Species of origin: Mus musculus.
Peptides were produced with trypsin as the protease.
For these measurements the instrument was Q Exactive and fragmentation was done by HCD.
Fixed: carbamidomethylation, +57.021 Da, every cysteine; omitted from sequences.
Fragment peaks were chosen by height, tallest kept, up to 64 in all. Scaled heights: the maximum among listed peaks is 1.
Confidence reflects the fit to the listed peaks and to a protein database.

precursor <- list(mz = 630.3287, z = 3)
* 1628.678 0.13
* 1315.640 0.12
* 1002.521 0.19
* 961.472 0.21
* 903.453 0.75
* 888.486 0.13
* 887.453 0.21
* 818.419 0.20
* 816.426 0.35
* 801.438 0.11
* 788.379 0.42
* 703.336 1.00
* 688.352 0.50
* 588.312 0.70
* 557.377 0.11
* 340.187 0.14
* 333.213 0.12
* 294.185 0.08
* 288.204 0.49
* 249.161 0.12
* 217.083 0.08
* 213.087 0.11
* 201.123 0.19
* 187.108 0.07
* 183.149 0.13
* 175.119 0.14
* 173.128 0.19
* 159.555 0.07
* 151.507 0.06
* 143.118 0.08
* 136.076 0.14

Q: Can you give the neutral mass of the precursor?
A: 1887.964 Da [(m/z − 1.00728) × 3].

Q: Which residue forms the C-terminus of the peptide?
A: Residue: arginine (R).

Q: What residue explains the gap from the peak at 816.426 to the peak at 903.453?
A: Peak-to-peak difference 87.027; matches serine (S), residue mass 87.032.

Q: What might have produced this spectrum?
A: LYDPLEGVVSIDGQDIR
Est. probability: 99%
Could also be: none

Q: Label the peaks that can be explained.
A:
y(6): 703.336
y(8): 903.453
y(5): 588.312
y(2): 288.204
b(7): 788.379
y(7): 816.426
b(8): 887.453
int(SI-CO): 173.128
int(SI): 201.123
y(9): 1002.521
imm. Y: 136.076
y(1): 175.119
int(PLE): 340.187
a(2): 249.161
int(DP): 213.087
int(VS): 187.108

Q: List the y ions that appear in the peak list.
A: y1, y2, y5, y6, y7, y8 and y9.

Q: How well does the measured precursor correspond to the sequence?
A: The calculated m/z comes out at 630.3265, for an error of +3.4 ppm.

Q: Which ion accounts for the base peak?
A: The peak at m/z 703.336 is y(6): the last 6 residues (DGQDIR), charge 1+.